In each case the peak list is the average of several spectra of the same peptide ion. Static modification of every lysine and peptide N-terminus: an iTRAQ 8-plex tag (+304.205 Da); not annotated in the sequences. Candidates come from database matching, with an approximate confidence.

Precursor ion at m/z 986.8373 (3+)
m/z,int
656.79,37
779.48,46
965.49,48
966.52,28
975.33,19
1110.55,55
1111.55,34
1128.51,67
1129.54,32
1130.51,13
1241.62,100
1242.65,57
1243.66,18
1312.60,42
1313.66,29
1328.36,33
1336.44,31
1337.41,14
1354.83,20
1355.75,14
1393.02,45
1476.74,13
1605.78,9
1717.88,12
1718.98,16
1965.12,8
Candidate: NAFNDVYIAYELMDTDLHQIIR
ID confidence: strong
Next best: -
Modifications: only the fixed ones | Molecular formula: C126[13C]7H204N33[15N]O40S | Calculated monoisotopic mass: 2957.4900 Da | Matched intensity: 76% | Cleavages seen: 8 of 21 | Source protein: Mitogen-activated protein kinase 6 (MPK6, Q39026) | Taxon: Arabidopsis thaliana | Order not fixed by the main ion series: N1-V6, I8-A9, Y10-E11, L12-M13, D14-D16, L17-I20
What each peak is: y6 at 779.48; y9 at 1110.55; y11 at 1354.83; b6 at 965.49; b7 at 1128.51; b9 at 1312.60; b9^2+ at 656.79; b20^2+ at 1336.44; b21^2+ at 1393.02; y10 or b8 at 1241.62; y14 or b12 at 1717.88; b6 isotope at 966.52; y9 isotope at 1111.55; b7 isotope at 1129.54; b9 isotope at 1313.66; y11 isotope at 1355.75

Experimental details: Organism(s): Arabidopsis thaliana. The technique used to fragment the peptides was CID. The fragment scans are low resolution (about ±0.5 m/z).